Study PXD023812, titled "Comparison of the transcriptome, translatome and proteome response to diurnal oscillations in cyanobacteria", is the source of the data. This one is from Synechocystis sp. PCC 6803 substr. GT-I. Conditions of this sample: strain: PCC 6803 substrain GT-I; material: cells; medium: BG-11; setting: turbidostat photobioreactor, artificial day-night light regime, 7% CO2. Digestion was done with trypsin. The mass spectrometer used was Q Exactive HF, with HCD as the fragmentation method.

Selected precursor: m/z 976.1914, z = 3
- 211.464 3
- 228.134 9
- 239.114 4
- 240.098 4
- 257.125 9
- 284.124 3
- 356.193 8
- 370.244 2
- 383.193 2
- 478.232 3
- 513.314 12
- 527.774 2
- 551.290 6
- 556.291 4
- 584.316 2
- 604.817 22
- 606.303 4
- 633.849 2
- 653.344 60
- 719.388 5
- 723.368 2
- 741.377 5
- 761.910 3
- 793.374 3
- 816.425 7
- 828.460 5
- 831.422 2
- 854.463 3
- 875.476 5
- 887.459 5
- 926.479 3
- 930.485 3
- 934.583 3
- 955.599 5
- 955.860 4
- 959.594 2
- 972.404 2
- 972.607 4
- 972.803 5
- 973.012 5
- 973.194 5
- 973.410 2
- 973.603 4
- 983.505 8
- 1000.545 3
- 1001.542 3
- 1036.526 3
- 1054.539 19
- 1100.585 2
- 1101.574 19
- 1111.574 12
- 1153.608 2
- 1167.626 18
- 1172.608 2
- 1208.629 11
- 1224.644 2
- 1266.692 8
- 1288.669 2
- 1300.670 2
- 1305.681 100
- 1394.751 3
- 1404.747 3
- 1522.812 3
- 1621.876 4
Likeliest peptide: AGIGVDDILEAIVQQVPPPADTVDQPLR
Match confidence: 0.90
Modified residues: none
Theoretical neutral mass: 2925.5448 Da
Precursor error: +2.6 ppm
Explained intensity: 69%
Protein: Elongation factor 4 (lepA, P74751)
Organism: Synechocystis sp.
Peak assignments:
y(4)	513.314
y(7)	828.460
y(10)	1111.574
y(10)²⁺	556.291
y(11)	1208.629
y(11)²⁺	604.817
y(12)	1305.681
y(12)²⁺	653.344
y(13)	1404.747
b(8)	741.377
b(9)	854.463
b(10)	983.505
b(11)	1054.539
b(12)	1167.626
b(13)	1266.692
b(14)	1394.751
b(15)	1522.812
b(16)	1621.876
b(8)-H2O	723.368
b(11)-H2O	1036.526
internal VQ	228.134
internal QQ	257.125
internal PAD	284.124
internal VQQ	356.193
internal PPPAD	478.232